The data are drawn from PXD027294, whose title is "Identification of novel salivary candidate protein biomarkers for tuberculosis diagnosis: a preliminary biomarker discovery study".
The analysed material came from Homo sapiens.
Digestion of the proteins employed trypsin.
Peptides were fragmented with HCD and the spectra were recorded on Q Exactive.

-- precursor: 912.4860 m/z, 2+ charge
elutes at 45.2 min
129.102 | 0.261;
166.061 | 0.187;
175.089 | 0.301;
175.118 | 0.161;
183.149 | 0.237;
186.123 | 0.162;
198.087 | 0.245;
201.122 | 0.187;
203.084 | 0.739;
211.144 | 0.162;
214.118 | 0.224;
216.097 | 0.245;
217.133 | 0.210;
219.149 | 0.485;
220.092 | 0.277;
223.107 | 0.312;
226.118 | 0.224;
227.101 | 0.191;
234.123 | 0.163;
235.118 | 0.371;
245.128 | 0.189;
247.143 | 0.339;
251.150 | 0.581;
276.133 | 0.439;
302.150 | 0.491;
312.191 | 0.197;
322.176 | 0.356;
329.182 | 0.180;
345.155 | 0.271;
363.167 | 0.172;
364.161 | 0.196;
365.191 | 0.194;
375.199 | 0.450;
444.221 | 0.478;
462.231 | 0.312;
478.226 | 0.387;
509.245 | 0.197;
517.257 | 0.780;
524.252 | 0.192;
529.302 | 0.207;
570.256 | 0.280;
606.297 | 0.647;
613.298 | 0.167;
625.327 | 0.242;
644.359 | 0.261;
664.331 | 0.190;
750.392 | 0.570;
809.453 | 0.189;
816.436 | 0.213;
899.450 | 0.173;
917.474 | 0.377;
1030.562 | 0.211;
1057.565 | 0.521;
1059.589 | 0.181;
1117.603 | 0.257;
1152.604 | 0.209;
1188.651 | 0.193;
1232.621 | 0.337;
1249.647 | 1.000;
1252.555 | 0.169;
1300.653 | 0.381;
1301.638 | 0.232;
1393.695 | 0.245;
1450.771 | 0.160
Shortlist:
#1 VFQSLPHENKPLTLSN	very likely, 90%
PTMs: none; Monoisotopic mass: 1822.9577 Da; Precursor mass error: -0.2 ppm; Bonds covered: 7 of 15; Protein: Cystatin-B (CSTB, P04080); Location: 69-84; Protein's organism: Homo sapiens
Marked peaks:
129.102 | 0.261 ?;
166.061 | 0.187 ?;
175.089 | 0.301 ?;
175.118 | 0.161 ?;
183.149 | 0.237 ?;
186.123 | 0.162 ?;
198.087 | 0.245 ?;
201.122 | 0.187 ?;
203.084 | 0.739 ?;
211.144 | 0.162 ?;
214.118 | 0.224 ?;
216.097 | 0.245 ?;
217.133 | 0.210 ?;
219.149 | 0.485 a2;
220.092 | 0.277 y2;
223.107 | 0.312 ?;
226.118 | 0.224 ?;
227.101 | 0.191 ?;
234.123 | 0.163 ?;
235.118 | 0.371 ?;
245.128 | 0.189 ?;
247.143 | 0.339 b2;
251.150 | 0.581 ?;
276.133 | 0.439 ?;
302.150 | 0.491 ?;
312.191 | 0.197 internal-PLT;
322.176 | 0.356 ?;
329.182 | 0.180 internal-QSL;
345.155 | 0.271 internal-FQS-H2O;
363.167 | 0.172 internal-FQS;
364.161 | 0.196 internal-PHE;
365.191 | 0.194 ?;
375.199 | 0.450 b3;
444.221 | 0.478 b4-H2O;
462.231 | 0.312 b4;
478.226 | 0.387 ?;
509.245 | 0.197 internal-HENK;
517.257 | 0.780 ?;
524.252 | 0.192 ?;
529.302 | 0.207 ?;
570.256 | 0.280 ?;
606.297 | 0.647 internal-PHENK;
613.298 | 0.167 ?;
625.327 | 0.242 y11++;
644.359 | 0.261 y6;
664.331 | 0.190 ?;
750.392 | 0.570 ?;
809.453 | 0.189 ?;
816.436 | 0.213 ?;
899.450 | 0.173 ?;
917.474 | 0.377 ?;
1030.562 | 0.211 ?;
1057.565 | 0.521 ?;
1059.589 | 0.181 ?;
1117.603 | 0.257 ?;
1152.604 | 0.209 y10;
1188.651 | 0.193 ?;
1232.621 | 0.337 y11-NH3;
1249.647 | 1.000 y11;
1252.555 | 0.169 ?;
1300.653 | 0.381 ?;
1301.638 | 0.232 ?;
1393.695 | 0.245 ?;
1450.771 | 0.160 ?